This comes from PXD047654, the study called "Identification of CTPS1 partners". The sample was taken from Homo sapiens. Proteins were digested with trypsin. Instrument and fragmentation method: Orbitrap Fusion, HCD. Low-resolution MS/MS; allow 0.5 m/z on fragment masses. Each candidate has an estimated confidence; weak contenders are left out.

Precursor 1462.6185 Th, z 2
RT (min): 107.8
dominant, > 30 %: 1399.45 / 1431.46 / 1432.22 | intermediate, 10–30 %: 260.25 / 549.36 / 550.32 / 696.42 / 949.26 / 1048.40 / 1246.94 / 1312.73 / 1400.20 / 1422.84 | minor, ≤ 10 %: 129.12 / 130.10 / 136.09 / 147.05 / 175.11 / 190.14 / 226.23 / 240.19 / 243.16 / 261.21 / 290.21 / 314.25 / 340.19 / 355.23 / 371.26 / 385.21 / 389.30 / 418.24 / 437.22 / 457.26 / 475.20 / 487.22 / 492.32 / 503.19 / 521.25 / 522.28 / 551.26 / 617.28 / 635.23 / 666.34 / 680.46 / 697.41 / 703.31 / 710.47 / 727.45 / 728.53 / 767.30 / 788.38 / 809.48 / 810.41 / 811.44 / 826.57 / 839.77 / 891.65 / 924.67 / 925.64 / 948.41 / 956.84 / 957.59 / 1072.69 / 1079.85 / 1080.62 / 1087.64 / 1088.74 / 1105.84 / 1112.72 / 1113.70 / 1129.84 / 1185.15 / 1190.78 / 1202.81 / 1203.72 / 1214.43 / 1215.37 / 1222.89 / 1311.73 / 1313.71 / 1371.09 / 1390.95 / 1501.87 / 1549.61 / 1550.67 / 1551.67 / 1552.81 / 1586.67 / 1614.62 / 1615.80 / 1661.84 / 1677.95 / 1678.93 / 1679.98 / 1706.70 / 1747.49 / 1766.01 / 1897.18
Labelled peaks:
m/z 147.05: y1
m/z 260.25: y2
m/z 389.30: y3
m/z 492.32: y4
m/z 549.36: y5
m/z 696.42: y6
m/z 809.48: y7
m/z 1311.73: y11
m/z 1677.95: y14
m/z 948.41: y16 2+
m/z 1079.85: y18 2+
m/z 190.14: b1
m/z 521.25: b4
m/z 767.30: b6
m/z 129.12: y1-H2O
m/z 243.16: y2-NH3
m/z 371.26: y3-H2O
m/z 475.20: y4-NH3
m/z 503.19: b4-H2O
m/z 635.23: b5-NH3
m/z 136.09: imm(Y)
m/z 550.32: y5 13C
m/z 697.41: y6 13C
m/z 810.41: y7 13C
Match: [Acetyl]-M[Oxidation]EDSMDM[Oxidation]DMSPLRPQNYLFGCELK
Posterior probability: 70%
Could also be: [Acetyl]-M[Oxidation]EDSMDMDM[Oxidation]SPLRPQNYLFGCELK [20%]
Positional isomers that this scan does not fully resolve.
Taxon: Homo sapiens | Measured neutral mass: 2923.222 Da